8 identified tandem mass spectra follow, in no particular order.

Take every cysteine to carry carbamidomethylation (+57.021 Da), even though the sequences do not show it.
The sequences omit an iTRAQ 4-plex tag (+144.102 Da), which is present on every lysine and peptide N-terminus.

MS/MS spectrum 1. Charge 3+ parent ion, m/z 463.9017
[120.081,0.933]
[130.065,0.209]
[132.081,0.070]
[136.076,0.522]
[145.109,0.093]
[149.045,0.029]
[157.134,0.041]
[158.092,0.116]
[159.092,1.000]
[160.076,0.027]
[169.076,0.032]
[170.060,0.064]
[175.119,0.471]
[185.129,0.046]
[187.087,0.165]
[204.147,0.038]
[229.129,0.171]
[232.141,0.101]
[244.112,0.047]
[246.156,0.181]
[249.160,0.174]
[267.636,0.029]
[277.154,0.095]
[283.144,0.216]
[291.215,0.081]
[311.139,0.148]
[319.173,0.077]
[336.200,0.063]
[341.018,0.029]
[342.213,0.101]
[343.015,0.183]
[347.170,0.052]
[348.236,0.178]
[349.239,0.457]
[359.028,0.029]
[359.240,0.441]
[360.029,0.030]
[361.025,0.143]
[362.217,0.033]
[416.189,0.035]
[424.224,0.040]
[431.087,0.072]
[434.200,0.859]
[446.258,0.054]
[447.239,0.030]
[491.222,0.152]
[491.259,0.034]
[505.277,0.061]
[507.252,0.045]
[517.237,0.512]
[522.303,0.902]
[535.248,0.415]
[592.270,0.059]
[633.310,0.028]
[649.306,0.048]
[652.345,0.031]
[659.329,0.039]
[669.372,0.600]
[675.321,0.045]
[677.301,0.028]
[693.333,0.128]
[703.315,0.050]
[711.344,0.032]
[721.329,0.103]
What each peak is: 120.081 immonium F, 136.076 immonium Y, 145.109 cleaved tag, 157.134 int(LA-CO), 158.092 y1-NH3, 159.092 immonium W, 175.119 y1, 185.129 int(LA), 204.147 a1, 229.129 y2-NH3, 232.141 b1, 246.156 y2, 249.160 int(YL-CO), 277.154 int(YL), 283.144 int(FY-CO), 311.139 int(FY), 319.173 b2, 342.213 y3-NH3, 359.240 y3, 416.189 b3-H2O, 424.224 int(FYL), 434.200 b3, 505.277 y4-NH3, 507.252 a4, 517.237 b4-H2O, 522.303 y4, 535.248 b4, 652.345 y5-NH3, 669.372 y5, 693.333 a5, 703.315 b5-H2O, 721.329 b5
Top candidate: SSDTWFYLAR
Conf.: very strong, 99%
Calculated monoisotopic mass: 1388.6847 Da

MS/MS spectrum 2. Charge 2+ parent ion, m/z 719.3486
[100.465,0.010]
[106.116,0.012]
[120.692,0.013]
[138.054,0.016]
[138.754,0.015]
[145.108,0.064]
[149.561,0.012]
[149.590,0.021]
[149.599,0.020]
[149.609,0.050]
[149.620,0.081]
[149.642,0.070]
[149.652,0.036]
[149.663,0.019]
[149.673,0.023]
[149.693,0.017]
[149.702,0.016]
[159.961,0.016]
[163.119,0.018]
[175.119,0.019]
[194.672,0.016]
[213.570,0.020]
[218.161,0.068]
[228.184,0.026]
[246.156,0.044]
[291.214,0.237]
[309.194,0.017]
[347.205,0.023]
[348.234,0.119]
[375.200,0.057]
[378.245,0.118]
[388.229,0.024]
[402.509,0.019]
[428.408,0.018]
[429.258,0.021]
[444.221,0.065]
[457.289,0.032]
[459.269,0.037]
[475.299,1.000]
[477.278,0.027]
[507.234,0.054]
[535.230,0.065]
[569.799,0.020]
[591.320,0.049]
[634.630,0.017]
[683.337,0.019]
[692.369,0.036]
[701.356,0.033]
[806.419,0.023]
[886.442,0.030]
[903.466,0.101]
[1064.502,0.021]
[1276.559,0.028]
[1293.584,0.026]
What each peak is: 145.108 cleaved tag, 218.161 a1, 246.156 b1, 291.214 y1, 347.205 a2, 348.234 y2, 375.200 b2, 459.269 y3-H2O, 477.278 y3, 507.234 a3, 535.230 b3, 591.320 y4, 692.369 y5, 806.419 y6, 886.442 y7-NH3, 903.466 y7
Top candidate: TECPNTNEGK
Conf.: very strong, 99%
Calculated monoisotopic mass: 1436.6809 Da

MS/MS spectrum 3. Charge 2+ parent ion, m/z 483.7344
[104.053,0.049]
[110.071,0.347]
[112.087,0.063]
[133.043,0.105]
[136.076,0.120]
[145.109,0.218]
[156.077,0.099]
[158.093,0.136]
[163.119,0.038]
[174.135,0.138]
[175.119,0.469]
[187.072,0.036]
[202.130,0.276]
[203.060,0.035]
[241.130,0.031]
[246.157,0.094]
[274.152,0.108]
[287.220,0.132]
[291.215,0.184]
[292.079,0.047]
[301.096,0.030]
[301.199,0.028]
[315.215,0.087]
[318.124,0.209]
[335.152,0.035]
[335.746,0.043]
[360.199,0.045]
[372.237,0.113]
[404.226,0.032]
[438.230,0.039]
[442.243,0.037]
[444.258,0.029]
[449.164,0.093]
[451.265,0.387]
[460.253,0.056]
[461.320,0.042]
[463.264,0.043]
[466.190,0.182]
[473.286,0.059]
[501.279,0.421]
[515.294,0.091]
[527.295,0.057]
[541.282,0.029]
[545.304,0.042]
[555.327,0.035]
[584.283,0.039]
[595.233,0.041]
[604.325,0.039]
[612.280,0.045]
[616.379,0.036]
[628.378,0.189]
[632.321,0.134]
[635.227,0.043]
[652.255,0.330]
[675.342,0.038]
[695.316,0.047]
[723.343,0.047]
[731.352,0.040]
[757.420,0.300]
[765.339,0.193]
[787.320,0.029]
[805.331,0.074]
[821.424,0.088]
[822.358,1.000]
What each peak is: 104.053 immonium M, 112.087 immonium R-NH3, 133.043 immonium C(cam), 145.109 cleaved tag, 158.093 y1-NH3, 174.135 a1, 175.119 y1, 202.130 b1, 287.220 a2, 315.215 b2, 318.124 y2-NH3, 335.152 y2, 372.237 b3, 449.164 y3-NH3, 466.190 y3, 473.286 a4, 501.279 b4, 595.233 y4, 604.325 a5, 632.321 b5, 635.227 y5-NH3, 652.255 y5, 765.339 y6
Top candidate: GIGEMCR
Conf.: very strong, 99%
Calculated monoisotopic mass: 965.4545 Da

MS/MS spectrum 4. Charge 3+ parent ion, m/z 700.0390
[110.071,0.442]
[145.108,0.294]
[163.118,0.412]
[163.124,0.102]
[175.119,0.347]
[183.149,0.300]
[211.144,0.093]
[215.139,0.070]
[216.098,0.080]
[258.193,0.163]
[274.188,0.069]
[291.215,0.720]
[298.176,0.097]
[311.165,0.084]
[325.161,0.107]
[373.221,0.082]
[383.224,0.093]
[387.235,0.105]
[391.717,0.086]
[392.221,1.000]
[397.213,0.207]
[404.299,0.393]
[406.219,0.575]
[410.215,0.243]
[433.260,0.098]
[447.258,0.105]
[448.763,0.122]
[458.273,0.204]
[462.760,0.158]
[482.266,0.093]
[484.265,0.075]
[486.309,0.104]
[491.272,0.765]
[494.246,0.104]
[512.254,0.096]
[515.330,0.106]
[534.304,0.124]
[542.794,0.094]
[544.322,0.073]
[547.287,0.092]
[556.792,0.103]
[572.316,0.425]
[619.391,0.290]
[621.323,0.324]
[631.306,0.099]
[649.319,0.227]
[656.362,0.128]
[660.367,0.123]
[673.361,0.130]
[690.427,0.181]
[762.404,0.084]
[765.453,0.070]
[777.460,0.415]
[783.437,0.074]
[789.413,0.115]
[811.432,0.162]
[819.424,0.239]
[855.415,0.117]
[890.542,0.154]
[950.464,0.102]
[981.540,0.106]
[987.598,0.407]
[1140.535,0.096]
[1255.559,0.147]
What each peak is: 145.108 cleaved tag, 175.119 y1, 274.188 y2, 383.224 b4++, 447.258 b5++, 512.254 y14+++, 547.287 y5, 660.367 y6, 765.453 b4, 789.413 y7
Top candidate: KFSNQETSVEIGESVR
Conf.: strong, 90%
Calculated monoisotopic mass: 2097.0946 Da

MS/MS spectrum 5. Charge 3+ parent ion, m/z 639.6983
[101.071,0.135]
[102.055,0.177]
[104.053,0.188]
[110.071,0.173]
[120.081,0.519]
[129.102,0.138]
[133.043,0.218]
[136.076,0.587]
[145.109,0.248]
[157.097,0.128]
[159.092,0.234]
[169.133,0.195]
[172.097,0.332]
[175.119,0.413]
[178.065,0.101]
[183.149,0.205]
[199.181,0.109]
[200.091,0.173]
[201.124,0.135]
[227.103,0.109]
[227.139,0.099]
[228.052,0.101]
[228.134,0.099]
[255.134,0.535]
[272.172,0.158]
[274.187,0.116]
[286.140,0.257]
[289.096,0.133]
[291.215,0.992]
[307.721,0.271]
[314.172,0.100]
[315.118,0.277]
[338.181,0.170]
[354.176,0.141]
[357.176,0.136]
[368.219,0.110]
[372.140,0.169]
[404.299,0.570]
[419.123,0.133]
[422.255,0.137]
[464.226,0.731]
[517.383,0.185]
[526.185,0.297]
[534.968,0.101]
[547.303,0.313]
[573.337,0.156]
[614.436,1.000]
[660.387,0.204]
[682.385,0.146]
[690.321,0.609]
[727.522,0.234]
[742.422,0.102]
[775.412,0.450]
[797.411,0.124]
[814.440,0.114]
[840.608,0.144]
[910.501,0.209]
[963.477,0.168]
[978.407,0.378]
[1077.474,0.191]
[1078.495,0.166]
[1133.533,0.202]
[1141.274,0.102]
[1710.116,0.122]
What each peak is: 101.071 immonium Q, 102.055 immonium E, 120.081 immonium F, 133.043 immonium C(cam), 145.109 cleaved tag, 274.187 y1-NH3, 291.215 y1, 307.721 y4++, 404.299 y2, 464.226 b3, 517.383 y3, 614.436 y4, 690.321 b5, 727.522 y5, 840.608 y6, 978.407 b7, 1077.474 b8
Top candidate: FGDPECQVILPLLK
Conf.: very strong, 99%
Calculated monoisotopic mass: 1916.0685 Da

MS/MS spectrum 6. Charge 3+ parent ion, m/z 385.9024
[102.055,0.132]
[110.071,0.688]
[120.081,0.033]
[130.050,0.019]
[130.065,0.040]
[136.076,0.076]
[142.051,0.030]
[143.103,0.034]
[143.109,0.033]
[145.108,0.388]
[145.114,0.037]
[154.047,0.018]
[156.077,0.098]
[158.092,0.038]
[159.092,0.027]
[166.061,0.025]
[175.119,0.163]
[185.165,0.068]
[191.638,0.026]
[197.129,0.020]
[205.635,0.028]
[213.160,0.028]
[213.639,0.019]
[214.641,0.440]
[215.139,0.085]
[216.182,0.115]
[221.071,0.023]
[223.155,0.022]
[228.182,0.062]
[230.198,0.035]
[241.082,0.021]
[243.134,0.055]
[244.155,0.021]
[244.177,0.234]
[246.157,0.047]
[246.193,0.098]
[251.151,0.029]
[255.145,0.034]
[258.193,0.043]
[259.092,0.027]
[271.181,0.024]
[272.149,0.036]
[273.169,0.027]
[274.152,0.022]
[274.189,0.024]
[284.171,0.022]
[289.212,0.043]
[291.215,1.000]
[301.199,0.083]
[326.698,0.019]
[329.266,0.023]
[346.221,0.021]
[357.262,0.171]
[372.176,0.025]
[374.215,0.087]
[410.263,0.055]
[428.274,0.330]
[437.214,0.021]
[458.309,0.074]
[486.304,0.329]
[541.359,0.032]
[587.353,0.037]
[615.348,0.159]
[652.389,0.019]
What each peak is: 102.055 immonium E, 110.071 immonium H, 145.108 cleaved tag, 214.641 y2++, 215.139 int(LE-CO), 216.182 a1, 223.155 int(LH-CO), 241.082 int(EE-H2O), 243.134 int(LE), 244.177 b1, 251.151 int(LH), 259.092 int(EE), 271.181 y3++, 274.189 y1-NH3, 291.215 y1, 326.698 y4-H2O++, 329.266 a2, 357.262 b2, 372.176 int(LEE), 410.263 y2-H2O, 428.274 y2, 458.309 a3, 486.304 b3, 541.359 y3, 587.353 a4, 615.348 b4, 652.389 y4-H2O
Top candidate: VLEELHK
Conf.: very strong, 99%
Calculated monoisotopic mass: 1154.6903 Da

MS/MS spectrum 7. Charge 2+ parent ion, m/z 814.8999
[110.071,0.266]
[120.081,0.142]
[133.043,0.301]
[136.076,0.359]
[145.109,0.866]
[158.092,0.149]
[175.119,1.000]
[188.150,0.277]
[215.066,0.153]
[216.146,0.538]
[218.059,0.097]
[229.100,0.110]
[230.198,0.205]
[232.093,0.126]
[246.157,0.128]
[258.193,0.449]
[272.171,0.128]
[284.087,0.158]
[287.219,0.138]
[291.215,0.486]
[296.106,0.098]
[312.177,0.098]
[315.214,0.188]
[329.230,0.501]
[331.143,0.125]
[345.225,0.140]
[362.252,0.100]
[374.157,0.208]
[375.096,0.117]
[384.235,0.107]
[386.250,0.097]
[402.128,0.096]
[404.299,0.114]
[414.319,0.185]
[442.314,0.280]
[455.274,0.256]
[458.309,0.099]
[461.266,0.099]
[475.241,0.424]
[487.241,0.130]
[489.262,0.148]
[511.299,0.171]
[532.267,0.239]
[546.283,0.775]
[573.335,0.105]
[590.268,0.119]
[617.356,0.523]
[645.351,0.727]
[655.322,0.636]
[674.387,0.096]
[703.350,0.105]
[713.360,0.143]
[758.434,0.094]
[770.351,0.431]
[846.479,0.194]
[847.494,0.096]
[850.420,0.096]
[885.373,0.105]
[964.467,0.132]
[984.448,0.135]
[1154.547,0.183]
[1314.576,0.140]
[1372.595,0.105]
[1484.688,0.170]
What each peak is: 133.043 immonium C(cam), 136.076 immonium Y, 145.109 cleaved tag, 158.092 y1-NH3, 175.119 y1, 188.150 a1, 216.146 b1, 287.219 a2, 315.214 b2, 331.143 int(CGL), 475.241 b3, 532.267 b4, 617.356 a5, 645.351 b5, 655.322 y5, 770.351 y6, 885.373 y7, 984.448 y8, 1154.547 y10, 1314.576 y11
Top candidate: AVCGLVDDYSMVR
Conf.: very strong, 99%
Calculated monoisotopic mass: 1627.7820 Da

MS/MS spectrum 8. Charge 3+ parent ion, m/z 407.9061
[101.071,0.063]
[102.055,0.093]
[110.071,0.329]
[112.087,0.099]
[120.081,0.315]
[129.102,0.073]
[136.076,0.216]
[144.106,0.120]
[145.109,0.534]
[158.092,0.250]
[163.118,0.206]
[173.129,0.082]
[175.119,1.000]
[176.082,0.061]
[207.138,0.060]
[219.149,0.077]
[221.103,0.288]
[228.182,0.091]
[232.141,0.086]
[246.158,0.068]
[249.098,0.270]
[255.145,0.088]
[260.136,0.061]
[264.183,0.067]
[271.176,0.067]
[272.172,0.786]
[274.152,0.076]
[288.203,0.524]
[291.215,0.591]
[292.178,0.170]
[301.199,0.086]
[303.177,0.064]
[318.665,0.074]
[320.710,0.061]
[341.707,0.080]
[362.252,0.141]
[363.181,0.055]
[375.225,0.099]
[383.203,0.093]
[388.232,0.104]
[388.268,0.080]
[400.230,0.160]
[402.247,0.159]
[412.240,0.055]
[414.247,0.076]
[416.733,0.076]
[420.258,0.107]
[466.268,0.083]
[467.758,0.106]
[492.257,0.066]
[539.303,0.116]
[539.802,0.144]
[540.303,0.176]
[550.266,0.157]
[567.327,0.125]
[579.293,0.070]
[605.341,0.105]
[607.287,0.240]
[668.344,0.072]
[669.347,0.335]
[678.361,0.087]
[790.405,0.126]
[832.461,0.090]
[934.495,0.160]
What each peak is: 112.087 immonium R-NH3, 145.109 cleaved tag, 158.092 y1-NH3, 175.119 y1, 232.141 b1, 271.176 y2-NH3, 288.203 y2, 414.247 b3-H2O, 467.758 b6++
Top candidate: SLSDKDLR
Conf.: strong, 90%
Calculated monoisotopic mass: 1220.6968 Da

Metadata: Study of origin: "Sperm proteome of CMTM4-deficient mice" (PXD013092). The sample comes from Mus musculus. Sample details: material: sperm; itraq mix: Cmtm4 knockout and wild type. Enzyme used for proteolysis: trypsin. Measured on Q Exactive.